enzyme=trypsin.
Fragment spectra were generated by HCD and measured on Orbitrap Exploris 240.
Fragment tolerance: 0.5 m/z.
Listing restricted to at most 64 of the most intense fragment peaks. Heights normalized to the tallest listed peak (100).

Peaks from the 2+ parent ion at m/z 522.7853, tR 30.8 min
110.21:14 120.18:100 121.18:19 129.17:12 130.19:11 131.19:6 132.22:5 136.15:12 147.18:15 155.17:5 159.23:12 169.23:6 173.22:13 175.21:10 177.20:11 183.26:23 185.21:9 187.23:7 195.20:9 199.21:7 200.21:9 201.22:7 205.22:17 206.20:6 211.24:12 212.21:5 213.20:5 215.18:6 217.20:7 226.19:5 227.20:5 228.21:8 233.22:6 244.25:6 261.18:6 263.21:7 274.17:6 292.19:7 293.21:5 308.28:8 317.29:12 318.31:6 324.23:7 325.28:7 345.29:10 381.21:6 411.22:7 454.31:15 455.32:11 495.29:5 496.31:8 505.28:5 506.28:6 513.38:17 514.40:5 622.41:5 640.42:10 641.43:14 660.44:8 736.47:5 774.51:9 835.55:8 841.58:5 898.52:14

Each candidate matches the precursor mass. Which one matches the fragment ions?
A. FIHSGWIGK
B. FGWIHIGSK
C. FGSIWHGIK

Best fit: C

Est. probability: 0.99
Matched peaks: 110.21 -> H immonium, 129.17 -> y1-H2O, 147.18 -> y1, 159.23 -> W immonium, 177.20 -> a2, 187.23 -> b2-H2O, 205.22 -> b2, 274.17 -> b3-H2O, 292.19 -> b3, 317.29 -> y3, 454.31 -> y4, 622.41 -> y5-H2O, 640.42 -> y5, 736.47 -> y6-NH3, 898.52 -> b8